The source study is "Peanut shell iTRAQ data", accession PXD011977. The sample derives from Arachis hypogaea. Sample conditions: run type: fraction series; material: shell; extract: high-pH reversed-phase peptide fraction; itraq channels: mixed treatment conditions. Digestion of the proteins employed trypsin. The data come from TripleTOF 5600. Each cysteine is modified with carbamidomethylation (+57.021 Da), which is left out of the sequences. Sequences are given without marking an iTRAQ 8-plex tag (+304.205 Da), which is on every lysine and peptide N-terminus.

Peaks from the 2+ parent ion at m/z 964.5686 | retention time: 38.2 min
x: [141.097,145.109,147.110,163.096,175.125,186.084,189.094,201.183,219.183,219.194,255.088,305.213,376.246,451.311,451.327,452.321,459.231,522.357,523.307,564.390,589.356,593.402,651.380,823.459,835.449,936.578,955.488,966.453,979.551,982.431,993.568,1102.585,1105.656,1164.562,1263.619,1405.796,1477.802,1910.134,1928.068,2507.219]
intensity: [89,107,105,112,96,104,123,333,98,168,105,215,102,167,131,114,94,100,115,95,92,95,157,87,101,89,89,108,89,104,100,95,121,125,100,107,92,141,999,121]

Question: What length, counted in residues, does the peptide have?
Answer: Residues: 13.

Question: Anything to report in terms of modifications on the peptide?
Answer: None to report.

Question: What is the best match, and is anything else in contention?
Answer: AFGAELVLTEAAK (confidence 99%)

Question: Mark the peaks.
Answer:
whole tag 305.213
b1 376.246
y1 451.311
y2 522.357
y3 593.402
b4 651.380
y6 936.578
b8 1105.656
y11 1405.796
b12 1477.802

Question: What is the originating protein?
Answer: Cysteine synthase (Ahy_A03g011429, A0A445DQT8), residues 197 to 209; the same sequence is also encoded elsewhere (other genes: 1).